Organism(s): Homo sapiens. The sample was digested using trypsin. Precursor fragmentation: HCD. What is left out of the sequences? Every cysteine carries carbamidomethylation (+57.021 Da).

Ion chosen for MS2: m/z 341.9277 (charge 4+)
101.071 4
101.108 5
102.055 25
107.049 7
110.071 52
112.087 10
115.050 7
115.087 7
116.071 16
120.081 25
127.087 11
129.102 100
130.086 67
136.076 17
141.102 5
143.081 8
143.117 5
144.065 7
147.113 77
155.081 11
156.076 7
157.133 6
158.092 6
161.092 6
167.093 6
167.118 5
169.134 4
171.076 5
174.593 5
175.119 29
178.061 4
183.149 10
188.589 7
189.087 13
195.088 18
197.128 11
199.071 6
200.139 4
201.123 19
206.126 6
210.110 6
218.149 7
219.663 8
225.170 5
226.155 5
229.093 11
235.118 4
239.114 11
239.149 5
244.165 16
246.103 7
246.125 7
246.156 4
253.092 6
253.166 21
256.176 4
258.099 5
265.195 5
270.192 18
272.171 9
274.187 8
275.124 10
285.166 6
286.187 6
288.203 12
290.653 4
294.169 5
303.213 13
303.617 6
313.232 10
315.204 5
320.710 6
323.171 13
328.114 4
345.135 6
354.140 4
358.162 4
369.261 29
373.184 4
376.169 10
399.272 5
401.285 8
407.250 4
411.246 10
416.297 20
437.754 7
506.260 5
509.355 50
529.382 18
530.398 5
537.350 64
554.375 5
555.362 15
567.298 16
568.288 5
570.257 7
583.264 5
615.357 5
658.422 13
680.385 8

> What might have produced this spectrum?
THHN[Deamidated]DTELIRK
Confidence in the match: 99%

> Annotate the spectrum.
129.102 -> y1-H2O, 147.113 -> y1, 130.086 -> y1-NH3, 110.071 -> immonium H, 102.055 -> immonium E, 416.297 -> y3, 529.382 -> y4, 303.213 -> y2, 658.422 -> y5, 239.114 -> b2, 376.169 -> b3, 112.087 -> immonium R-NH3, 437.754 -> y7(2+), 188.589 -> b3(2+), 246.103 -> b4(2+), 303.617 -> b5(2+), 320.710 -> y5-H2O(2+), 345.135 -> b6-H2O(2+), 286.187 -> y2-NH3, 101.108 -> immonium K, 265.195 -> y4(2+), 399.272 -> y3-NH3, 200.139 -> y3-NH3(2+), 358.162 -> b3-H2O, 354.140 -> b6(2+)

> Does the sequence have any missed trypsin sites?
1, on the C-terminal side of R10.

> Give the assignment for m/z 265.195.
The ion y4(2+) gives the peak at m/z 265.195; it corresponds to the last 4 residues (LIRK), charge 2+.

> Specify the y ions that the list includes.
y1, y2, y3, y4, y5 and y7.

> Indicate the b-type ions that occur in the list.
b2, b3, b4, b5 and b6.